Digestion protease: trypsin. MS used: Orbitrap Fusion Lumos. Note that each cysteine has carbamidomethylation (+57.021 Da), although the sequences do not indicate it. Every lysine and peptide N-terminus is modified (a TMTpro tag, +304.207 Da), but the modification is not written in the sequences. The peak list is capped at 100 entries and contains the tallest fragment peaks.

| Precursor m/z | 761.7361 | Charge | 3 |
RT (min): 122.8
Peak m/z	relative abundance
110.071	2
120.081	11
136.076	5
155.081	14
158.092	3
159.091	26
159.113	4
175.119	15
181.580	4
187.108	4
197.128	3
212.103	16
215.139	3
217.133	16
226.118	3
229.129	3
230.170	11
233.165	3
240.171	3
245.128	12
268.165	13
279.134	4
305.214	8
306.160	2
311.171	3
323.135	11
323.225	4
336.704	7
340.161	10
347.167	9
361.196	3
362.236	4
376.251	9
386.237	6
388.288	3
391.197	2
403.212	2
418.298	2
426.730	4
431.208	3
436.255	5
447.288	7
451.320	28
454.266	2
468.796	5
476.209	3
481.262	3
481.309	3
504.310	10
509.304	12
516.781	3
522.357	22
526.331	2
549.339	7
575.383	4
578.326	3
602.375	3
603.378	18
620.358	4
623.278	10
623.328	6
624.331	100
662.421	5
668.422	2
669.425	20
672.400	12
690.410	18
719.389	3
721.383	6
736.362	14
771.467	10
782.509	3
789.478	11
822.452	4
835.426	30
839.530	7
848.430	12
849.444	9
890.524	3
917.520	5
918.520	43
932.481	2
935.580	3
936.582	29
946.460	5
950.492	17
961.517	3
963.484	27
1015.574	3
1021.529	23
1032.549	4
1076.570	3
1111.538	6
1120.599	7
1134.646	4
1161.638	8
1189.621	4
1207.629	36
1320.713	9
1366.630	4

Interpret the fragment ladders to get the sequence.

The neutral mass is 2282.186 Da for the 3+ precursor at m/z 761.7361.

y ladder, starting at 19.018 for water plus a proton, read from the C-terminus:
y1 175.119: +156.101 = R
y3 347.167: +172.048 = perhaps D + G (order unknown)
y4 476.209: +129.042 = E
y5 623.278: +147.069 = F
y6 736.362: +113.084 = L/I
y7 849.444: +113.082 = L/I
y8 950.492: +101.048 = T
y9 1021.529: +71.037 = A
y10 1120.599: +99.070 = V
y11 1207.629: +87.030 = S
y12 1320.713: +113.084 = L/I
Last y -> MH+ (whole peptide): 962.48 = a gap, not read here

The b ions, taken from the N-terminus, build up from a proton (1.007):
b1 362.236: +361.229 = G with the terminal +304.21
b2 509.304: +147.068 = F
b3 624.331: +115.027 = D
b4 721.383: +97.052 = P
b5 835.426: +114.043 = N
b6 963.484: +128.058 = Q
b7 1076.570: +113.086 = L/I

These singly charged ions give only part of the sequence: GFDPNQLSVATLLFE[172.048]R. L is written for L/I.

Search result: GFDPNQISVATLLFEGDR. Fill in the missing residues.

172.048 = GD (calculated 172.048)
Whole peptide: calculated 2282.187 Da, measured 2282.186.

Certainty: almost certain, 99%
Marked peaks:
  624.331 b3
  1207.629 y11
  835.426 b5
  963.484 b6
  1021.529 y9
  950.492 y8
  175.119 y1
  736.362 y6
  509.304 b2
  120.081 imm F
  623.278 y5
  340.161 internal PNQ
  849.444 y7
  1320.713 y12
  347.167 y3
  305.214 intact tag
  1120.599 y10
  721.383 b4
  946.460 b6-NH3
  1189.621 y11-H2O
  362.236 b1
  476.209 y4
  1076.570 b7
  481.309 a2
  158.092 y1-NH3
  932.481 y8-H2O
Likely interfering peptide: AAGVSVEPFWPGLFAK, charge 3, m/z 762.10; its peaks: b2 447.288, y1 451.320, b3 504.310, y2 522.357, b4 603.378, y3 669.425, b5 690.410, y4 782.509, b6 789.478, y5 839.530, b7 918.520, y6 936.582, b8 1015.574